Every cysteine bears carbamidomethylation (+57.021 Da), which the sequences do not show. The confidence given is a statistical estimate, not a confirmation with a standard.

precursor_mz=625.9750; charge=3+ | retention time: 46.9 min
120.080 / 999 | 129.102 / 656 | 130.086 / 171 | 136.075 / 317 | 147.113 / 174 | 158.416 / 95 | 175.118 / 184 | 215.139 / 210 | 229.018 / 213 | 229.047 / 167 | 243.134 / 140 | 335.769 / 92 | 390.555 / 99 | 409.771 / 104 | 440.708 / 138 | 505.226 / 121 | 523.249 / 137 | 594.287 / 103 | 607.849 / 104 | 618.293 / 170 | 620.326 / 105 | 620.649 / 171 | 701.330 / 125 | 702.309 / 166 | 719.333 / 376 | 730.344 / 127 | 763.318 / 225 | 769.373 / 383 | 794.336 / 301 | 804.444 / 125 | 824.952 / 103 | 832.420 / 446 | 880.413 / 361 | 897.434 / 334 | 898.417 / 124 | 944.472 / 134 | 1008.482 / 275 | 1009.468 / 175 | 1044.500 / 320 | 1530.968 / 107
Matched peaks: 120.080 [imm. F], 129.102 [y1-H2O], 832.420 [b7], 769.373 [y6], 719.333 [b6], 880.413 [y7-NH3], 897.434 [y7], 1044.500 [y8], 136.075 [imm. Y], 215.139 [internal TL], 147.113 [y1], 130.086 [y1-NH3], 618.293 [b5], 702.309 [b6-NH3], 440.708 [y7-NH3++], 701.330 [b6-H2O]
Best hit: KYNPDTLFQDESYKK - fairly high
Modified residues: none | Molecular formula: C85H126N20O28 | Precursor error: -1.0 ppm | Cleavages seen: 6 of 14 | Order not shown by the fragments: K1-D5, D10-K14

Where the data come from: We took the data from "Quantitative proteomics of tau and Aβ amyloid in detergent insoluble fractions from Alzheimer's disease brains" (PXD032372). Taxon: Homo sapiens. Sample conditions: material: frontal cortex; clinical group: Alzheimer's disease. The proteins were cleaved with trypsin. The spectra come from Orbitrap Eclipse, and fragmentation was by HCD.